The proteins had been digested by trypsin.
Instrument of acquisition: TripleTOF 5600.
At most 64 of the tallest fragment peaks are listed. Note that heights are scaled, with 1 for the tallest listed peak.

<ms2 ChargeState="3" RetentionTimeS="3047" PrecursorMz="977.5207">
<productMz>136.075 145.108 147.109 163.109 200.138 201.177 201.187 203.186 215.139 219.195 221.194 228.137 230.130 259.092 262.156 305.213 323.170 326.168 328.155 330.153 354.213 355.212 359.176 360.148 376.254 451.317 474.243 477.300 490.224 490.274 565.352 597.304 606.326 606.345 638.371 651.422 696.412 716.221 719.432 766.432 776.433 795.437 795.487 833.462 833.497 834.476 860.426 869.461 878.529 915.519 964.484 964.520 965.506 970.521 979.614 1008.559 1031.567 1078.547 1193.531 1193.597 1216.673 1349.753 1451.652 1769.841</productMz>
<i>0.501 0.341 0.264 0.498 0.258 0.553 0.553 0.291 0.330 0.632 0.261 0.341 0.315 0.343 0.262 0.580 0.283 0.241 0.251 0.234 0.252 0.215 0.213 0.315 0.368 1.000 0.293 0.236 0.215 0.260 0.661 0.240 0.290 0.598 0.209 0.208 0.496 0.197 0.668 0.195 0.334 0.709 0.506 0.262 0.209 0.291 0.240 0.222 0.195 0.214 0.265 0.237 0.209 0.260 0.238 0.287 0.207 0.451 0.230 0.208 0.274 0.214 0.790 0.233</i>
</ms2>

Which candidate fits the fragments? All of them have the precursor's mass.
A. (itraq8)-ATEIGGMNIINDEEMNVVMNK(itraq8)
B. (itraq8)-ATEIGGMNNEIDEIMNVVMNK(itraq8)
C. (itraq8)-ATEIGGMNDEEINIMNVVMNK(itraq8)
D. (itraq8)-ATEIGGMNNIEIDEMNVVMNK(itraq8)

Candidate C: (itraq8)-ATEIGGMNDEEINIMNVVMNK(itraq8). Number of matched b and y ions: 11 for A, 11 for B, 14 for C and 11 for D.

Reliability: 0.99
Peak labels:
305.21  tag ion
359.18  int. NIM
376.25  b1
451.32  y1
477.30  b2
565.35  y2
606.35  b3
696.41  y3
719.43  b4
776.43  b5
833.46  b6
869.46  y12^2
964.52  b7
1078.55  b8
1193.60  b9
1451.65  b11